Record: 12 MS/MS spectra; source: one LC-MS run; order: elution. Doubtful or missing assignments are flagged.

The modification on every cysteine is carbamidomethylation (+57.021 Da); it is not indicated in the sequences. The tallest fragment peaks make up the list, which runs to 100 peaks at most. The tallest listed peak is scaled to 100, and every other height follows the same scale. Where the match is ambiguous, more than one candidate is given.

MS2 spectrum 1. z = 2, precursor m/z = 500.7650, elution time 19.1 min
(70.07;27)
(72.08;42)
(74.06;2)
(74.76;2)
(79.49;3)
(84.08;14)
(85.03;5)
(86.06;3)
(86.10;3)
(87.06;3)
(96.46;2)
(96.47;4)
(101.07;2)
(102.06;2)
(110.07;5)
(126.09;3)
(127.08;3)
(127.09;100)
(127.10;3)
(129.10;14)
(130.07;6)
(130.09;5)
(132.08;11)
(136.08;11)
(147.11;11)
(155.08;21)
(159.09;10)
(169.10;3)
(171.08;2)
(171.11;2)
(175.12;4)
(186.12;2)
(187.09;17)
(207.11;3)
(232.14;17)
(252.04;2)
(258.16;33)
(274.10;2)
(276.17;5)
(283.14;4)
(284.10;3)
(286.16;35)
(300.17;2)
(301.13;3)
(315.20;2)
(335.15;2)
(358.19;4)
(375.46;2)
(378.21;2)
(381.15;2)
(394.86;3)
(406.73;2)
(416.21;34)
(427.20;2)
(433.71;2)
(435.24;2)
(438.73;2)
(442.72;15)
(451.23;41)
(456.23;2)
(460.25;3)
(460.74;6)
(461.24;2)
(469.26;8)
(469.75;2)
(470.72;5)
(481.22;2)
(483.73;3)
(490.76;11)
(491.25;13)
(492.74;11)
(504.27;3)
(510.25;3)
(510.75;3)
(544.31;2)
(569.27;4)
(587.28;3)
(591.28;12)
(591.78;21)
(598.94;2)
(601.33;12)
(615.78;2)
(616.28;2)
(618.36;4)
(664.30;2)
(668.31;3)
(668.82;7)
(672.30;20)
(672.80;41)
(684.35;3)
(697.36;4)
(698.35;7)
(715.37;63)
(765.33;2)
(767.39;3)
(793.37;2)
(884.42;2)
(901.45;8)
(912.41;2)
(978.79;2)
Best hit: VWNGKPGDK [0.90]
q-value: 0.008
Precursor neutral mass: 999.515 Da
Order taken from the database: P6-D8
Peak assignments:
127.09 PG-CO internal
715.37 y7
72.08 immonium V
451.23 y8^2+
286.16 b2
416.21 y4
258.16 a2
70.07 immonium P
155.08 PG internal
442.72 y8-NH3^2+
84.08 immonium K-NH3
129.10 y1-H2O
601.33 y6
147.11 y1
159.09 immonium W
901.45 y8
698.35 y7-NH3
130.09 y1-NH3
358.19 y7^2+
697.36 y7-H2O
87.06 immonium N
301.13 WN internal
300.17 NGK internal
544.31 y5
884.42 y8-NH3
186.12 GK internal

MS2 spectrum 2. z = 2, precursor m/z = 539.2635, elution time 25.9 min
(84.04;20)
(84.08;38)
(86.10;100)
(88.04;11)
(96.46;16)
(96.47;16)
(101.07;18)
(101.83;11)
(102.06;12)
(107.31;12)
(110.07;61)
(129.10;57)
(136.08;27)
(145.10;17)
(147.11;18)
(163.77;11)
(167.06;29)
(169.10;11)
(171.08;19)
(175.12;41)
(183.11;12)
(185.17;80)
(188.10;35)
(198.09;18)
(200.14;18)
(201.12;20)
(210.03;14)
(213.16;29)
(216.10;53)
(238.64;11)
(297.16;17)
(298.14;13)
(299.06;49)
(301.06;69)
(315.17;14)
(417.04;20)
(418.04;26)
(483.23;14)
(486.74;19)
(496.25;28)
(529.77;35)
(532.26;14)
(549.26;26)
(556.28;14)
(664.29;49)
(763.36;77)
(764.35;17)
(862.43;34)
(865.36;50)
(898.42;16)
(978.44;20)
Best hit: no confident match
Precursor neutral mass: 1076.512 Da

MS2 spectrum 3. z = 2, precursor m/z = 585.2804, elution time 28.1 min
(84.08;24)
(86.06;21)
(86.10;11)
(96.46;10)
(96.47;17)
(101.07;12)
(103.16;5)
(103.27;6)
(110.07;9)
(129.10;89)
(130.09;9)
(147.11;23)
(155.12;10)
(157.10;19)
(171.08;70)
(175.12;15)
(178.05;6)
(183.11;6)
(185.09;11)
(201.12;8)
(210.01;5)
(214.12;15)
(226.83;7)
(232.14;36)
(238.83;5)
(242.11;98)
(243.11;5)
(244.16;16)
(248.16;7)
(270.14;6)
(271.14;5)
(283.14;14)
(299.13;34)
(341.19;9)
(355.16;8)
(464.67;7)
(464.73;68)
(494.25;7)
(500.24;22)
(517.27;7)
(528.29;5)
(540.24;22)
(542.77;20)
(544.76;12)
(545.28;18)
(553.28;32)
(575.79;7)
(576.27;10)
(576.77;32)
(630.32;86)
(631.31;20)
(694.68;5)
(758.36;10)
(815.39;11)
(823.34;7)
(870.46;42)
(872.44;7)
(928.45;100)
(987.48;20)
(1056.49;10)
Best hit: none found
Precursor neutral mass: 1168.546 Da

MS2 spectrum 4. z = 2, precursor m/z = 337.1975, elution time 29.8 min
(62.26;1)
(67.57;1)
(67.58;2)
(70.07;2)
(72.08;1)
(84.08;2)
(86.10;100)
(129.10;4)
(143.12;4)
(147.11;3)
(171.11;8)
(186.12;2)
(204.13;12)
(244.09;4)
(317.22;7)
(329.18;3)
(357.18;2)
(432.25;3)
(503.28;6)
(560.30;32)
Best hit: LGADIGK [0.98]
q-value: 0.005
Precursor neutral mass: 672.380 Da
Order taken from the database: none
Peak assignments:
86.10 immonium L/I
560.30 y6
204.13 y2
171.11 b2
317.22 y3
503.28 y5
244.09 GAD internal
143.12 a2
129.10 y1-H2O
147.11 y1
329.18 a4
432.25 y4
357.18 b4
84.08 immonium K-NH3
186.12 y2-H2O

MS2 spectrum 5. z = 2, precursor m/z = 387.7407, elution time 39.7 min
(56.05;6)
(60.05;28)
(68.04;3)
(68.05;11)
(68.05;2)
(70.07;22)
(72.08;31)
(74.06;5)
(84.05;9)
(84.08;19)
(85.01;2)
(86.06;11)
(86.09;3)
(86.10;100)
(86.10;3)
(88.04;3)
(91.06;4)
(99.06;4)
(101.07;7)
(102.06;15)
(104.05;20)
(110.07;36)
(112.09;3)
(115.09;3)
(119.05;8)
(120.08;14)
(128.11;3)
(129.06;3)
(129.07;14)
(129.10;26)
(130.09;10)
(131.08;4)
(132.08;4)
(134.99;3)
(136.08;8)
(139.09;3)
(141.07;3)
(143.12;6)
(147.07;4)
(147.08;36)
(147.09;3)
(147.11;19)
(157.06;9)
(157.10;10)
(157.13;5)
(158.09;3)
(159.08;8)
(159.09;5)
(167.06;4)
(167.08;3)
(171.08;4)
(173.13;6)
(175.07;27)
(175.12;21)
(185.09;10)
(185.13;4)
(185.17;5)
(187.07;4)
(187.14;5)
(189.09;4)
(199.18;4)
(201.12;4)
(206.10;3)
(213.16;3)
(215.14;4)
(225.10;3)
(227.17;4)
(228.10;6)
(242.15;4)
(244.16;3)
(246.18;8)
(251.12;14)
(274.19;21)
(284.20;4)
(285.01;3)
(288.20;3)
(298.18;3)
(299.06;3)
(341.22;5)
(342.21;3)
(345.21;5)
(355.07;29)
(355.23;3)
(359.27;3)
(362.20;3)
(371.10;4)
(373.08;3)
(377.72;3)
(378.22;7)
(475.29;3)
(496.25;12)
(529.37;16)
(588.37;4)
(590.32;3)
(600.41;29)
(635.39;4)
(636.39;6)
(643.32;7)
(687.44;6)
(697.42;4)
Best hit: SSAGLLVK [0.90]
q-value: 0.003
Precursor neutral mass: 773.467 Da
Order taken from the database: G4-L5
Peak assignments:
86.10 immonium L/I
147.08 a2
72.08 immonium V
600.41 y6
60.05 a1
175.07 b2
129.10 y1-H2O
147.11 y1
84.08 immonium K-NH3
529.37 y5
130.09 y1-NH3
157.06 b2-H2O
246.18 y2
228.10 b3-H2O
687.44 y7
284.20 GLL internal
242.15 AGL internal
359.27 y3
355.23 AGLL internal

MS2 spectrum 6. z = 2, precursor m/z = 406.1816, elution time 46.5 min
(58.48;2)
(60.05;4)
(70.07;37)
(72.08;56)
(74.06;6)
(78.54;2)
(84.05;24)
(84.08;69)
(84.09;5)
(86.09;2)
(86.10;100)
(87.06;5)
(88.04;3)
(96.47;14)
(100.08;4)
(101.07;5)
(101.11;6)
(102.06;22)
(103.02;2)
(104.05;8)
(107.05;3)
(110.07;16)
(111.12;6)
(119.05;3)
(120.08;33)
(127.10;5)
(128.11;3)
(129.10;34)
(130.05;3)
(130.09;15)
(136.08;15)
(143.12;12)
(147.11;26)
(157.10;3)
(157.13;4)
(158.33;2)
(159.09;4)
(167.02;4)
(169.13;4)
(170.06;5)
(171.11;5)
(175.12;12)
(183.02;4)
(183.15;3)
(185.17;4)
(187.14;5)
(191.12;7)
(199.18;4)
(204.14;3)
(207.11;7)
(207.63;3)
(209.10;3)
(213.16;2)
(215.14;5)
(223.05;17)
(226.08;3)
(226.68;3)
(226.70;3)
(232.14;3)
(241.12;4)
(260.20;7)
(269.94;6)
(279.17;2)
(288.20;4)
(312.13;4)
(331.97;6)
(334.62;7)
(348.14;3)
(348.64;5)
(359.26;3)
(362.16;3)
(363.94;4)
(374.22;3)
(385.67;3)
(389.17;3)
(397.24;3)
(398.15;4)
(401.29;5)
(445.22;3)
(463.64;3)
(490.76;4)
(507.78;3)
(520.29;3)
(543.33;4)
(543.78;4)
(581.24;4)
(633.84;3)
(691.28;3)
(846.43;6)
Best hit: not identified
Precursor neutral mass: 810.349 Da

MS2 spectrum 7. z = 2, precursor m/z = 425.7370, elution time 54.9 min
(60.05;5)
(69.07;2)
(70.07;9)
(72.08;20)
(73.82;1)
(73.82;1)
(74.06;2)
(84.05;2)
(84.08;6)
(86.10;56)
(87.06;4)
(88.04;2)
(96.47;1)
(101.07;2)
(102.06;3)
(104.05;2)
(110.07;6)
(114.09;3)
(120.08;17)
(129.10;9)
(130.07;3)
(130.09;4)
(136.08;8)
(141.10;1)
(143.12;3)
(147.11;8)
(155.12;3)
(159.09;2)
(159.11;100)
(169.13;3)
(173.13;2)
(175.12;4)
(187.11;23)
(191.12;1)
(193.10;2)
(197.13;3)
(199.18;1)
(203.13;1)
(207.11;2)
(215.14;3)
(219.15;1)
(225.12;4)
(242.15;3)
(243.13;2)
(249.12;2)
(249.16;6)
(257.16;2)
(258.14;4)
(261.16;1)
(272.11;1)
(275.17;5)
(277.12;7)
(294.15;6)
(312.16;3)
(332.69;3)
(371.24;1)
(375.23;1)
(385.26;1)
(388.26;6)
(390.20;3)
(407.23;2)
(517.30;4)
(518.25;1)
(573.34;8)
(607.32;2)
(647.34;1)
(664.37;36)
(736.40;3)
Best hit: unassigned
Precursor neutral mass: 849.459 Da

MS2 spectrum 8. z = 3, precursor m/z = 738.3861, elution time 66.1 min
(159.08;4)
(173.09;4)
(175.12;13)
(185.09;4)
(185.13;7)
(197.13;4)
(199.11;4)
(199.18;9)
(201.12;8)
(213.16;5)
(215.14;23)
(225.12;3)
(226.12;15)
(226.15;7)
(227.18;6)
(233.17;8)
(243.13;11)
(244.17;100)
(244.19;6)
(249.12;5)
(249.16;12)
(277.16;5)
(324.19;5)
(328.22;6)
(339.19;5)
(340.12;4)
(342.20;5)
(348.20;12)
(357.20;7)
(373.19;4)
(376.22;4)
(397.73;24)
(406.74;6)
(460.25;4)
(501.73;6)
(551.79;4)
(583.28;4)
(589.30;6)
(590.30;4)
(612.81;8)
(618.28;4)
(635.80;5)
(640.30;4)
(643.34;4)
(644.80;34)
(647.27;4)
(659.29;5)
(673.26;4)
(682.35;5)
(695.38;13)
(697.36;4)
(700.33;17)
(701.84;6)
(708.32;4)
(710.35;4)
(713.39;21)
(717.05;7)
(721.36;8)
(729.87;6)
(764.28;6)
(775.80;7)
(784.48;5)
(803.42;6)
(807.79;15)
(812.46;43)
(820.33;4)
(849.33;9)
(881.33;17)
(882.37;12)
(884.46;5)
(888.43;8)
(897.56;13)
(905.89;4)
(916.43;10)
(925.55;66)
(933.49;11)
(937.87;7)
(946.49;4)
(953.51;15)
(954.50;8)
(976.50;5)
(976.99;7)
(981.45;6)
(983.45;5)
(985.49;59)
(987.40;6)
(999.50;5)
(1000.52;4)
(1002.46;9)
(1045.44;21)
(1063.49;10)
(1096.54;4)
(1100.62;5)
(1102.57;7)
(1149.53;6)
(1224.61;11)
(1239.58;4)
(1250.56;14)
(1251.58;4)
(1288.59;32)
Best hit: RIPSGTTVLPQFSM(+15.99)VHSDPK [0.90]
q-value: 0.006
Precursor neutral mass: 2212.136 Da
Order taken from the database: R1-T7, P10-Q11, F12-M14, S17-D18, P19-K20
Peak assignments:
244.17 y2
925.55 b9
985.49 b18^2+
812.46 b8
644.80 y11^2+
1288.59 y11
397.73 b8-H2O^2+
713.39 b7
226.12 PQ internal
175.12 b3-H2O^2+
897.56 a9
695.38 b7-H2O
348.20 b7-H2O^2+
1224.61 y11-CH4SO
1063.49 y9
612.81 y11-CH4SO^2+
201.12 TV internal
226.15 y2-H2O
357.20 b7^2+
406.74 b8^2+
884.46 b16^2+
213.16 VL internal
635.80 y11-H2O^2+
682.35 y6
340.12 HSD internal
185.09 PS internal
373.19 PQF internal
159.08 GT internal
583.28 y5

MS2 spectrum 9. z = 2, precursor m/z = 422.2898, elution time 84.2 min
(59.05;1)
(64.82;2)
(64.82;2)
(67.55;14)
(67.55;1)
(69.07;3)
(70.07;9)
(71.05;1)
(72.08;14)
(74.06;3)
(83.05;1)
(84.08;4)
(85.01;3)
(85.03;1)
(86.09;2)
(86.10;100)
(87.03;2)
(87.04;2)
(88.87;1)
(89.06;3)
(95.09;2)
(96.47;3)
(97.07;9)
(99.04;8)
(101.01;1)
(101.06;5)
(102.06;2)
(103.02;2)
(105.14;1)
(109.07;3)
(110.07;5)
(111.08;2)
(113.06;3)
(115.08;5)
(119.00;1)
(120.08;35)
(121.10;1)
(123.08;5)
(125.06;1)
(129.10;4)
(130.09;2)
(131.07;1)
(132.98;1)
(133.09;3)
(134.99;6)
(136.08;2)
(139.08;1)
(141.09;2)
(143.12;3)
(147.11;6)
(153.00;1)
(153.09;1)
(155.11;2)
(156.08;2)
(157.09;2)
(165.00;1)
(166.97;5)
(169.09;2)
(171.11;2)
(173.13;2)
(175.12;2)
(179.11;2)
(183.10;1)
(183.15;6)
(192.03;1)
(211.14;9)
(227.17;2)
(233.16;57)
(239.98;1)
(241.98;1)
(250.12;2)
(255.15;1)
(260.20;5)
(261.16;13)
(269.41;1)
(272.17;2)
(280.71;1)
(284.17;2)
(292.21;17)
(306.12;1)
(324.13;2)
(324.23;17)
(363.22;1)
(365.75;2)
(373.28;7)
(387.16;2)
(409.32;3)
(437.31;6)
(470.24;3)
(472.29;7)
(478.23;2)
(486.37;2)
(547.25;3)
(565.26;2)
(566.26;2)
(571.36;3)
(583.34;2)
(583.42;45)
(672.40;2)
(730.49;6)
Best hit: IFPILLK [0.85]; or anything else [0.15]
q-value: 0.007
Precursor neutral mass: 842.565 Da
Order taken from the database: none
Peak assignments:
86.10 immonium L/I
233.16 a2
583.42 y5
120.08 immonium F
292.21 y5^2+
324.23 PIL internal
261.16 b2
211.14 PI internal
70.07 immonium P
373.28 y3
437.31 PILL internal
183.15 PI-CO internal
730.49 y6
147.11 y1
260.20 y2
129.10 y1-H2O
84.08 immonium K-NH3
486.37 y4
130.09 y1-NH3
365.75 y6^2+
227.17 IL internal

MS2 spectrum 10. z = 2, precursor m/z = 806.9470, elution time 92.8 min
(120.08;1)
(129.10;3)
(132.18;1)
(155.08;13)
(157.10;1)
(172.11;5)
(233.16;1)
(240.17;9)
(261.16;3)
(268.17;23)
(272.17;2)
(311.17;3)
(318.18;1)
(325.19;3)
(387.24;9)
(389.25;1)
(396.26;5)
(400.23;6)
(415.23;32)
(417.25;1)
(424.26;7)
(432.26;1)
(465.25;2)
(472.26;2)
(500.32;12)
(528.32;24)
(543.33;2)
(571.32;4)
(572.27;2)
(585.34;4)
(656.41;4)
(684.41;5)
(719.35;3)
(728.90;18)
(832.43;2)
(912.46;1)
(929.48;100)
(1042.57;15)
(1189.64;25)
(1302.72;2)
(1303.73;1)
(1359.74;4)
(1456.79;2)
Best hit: GVPGIFIPIFGDQPR [0.50]; or GVPGLFIPLFGDQPR [0.50]
Precursor neutral mass: 1611.879 Da
Peak assignments (first sequence):
929.48 y8
415.23 PGIF internal
1189.64 y10
528.32 PGIFI internal
268.17 PGI internal
728.90 y13^2+
1042.57 y9
155.08 PG internal
424.26 b5
400.23 y3
396.26 a5
684.41 b7
571.32 b6
656.41 a7
1359.74 y12
129.10 a2
719.35 y6
311.17 b4
261.16 IF internal
465.25 y8^2+
543.33 a6
1456.79 y13
272.17 y2
1302.72 y11
832.43 y7
157.10 b2
318.18 GIF internal
120.08 immonium F
233.16 IF-CO internal
912.46 y8-NH3

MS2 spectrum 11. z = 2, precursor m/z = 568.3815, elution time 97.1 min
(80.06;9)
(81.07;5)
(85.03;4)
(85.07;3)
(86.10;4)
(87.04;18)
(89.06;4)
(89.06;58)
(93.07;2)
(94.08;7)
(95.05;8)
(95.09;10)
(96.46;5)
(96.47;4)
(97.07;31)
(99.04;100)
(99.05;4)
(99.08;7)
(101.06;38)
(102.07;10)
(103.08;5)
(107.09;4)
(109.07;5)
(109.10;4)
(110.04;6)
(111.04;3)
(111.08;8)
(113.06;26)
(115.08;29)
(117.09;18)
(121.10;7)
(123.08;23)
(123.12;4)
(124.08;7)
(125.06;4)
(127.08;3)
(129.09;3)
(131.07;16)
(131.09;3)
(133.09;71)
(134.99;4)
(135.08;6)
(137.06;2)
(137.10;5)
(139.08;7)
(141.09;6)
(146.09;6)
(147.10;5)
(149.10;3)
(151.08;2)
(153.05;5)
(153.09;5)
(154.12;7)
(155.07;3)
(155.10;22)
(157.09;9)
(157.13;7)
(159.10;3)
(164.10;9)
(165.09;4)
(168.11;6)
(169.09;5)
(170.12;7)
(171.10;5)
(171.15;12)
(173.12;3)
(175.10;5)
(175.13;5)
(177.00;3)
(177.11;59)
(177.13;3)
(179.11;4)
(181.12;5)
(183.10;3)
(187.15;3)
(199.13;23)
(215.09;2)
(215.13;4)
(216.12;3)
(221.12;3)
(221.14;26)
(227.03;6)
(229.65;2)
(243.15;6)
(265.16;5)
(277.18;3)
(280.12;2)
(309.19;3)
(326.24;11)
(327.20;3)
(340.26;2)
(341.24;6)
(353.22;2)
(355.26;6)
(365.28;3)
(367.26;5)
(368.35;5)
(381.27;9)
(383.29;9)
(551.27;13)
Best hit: no reliable match
Precursor neutral mass: 1134.748 Da

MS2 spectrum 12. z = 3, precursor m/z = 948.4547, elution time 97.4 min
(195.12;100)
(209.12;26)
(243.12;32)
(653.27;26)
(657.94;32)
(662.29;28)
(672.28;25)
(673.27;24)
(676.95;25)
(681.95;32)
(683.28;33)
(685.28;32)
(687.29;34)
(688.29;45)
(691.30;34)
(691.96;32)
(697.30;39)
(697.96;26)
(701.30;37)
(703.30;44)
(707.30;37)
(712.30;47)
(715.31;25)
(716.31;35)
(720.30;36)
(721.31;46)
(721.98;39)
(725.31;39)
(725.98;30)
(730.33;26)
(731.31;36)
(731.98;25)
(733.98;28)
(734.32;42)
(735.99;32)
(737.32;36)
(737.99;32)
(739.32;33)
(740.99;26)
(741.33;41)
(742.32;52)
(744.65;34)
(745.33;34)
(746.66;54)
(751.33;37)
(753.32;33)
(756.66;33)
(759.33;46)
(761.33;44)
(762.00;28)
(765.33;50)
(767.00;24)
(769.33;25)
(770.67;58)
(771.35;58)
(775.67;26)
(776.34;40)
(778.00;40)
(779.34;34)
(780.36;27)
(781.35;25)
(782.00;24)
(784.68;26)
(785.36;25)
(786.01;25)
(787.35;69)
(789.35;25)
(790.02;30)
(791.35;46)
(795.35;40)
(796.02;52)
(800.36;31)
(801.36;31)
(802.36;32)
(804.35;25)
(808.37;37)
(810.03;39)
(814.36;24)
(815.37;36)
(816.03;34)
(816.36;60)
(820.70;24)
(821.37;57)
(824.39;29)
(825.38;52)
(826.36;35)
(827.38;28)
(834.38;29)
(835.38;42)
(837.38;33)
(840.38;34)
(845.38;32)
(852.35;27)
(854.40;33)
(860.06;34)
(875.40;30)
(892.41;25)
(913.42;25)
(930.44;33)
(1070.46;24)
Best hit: none found
Precursor neutral mass: 2842.342 Da

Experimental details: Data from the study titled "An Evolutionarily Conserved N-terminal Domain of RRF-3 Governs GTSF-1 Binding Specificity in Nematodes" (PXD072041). Organisms in this study: Caenorhabditis briggsae and Pristionchus pacificus. Experimental condition: material: whole animals (gravid adults); genotype: wild type; treatment: IgG control (rabbit IgG); time: adult; extract: immunoprecipitation. Protease for the digest: trypsin. Tandem mass spectra were obtained on Q Exactive Plus by means of HCD fragmentation.